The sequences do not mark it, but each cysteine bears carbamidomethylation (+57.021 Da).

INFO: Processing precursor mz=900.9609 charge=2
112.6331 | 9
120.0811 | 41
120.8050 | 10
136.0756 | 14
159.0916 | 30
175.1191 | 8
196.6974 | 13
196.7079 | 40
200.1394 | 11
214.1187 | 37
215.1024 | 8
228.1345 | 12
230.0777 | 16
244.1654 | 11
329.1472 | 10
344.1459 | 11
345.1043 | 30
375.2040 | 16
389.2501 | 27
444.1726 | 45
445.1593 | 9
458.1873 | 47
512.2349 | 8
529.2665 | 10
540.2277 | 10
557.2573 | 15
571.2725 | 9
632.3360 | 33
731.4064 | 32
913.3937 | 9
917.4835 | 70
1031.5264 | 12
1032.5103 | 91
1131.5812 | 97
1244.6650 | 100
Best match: VNDDIIVN(deam)WVNETLR
Confidence: 0.99
PTMs: deamidation on N8
Molecular formula: C79H125N21O27
Monoisotopic mass: 1799.9054 Da
Matched intensity: 75%
Residues the ladder does not order: V1-N2, N11-E12, T13-L14
Matched peaks:
- immonium W, 159.0916
- y1, 175.1191
- b2, 214.1187
- int(VN(deam)), 215.1024
- int(ND), 230.0777
- b3, 329.1472
- int(DDI), 344.1459
- int(NDD), 345.1043
- y3, 389.2501
- b4, 444.1726
- int(NDDI), 458.1873
- b5-NH3, 540.2277
- b5, 557.2573
- y5, 632.3360
- y6, 731.4064
- y7, 917.4835
- y8, 1032.5103
- y9, 1131.5812
- y10, 1244.6650

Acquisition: Taxonomy: Homo sapiens. Recorded for this sample: material: sputum. Protein cleavage by trypsin. The spectra were recorded on Q Exactive HF.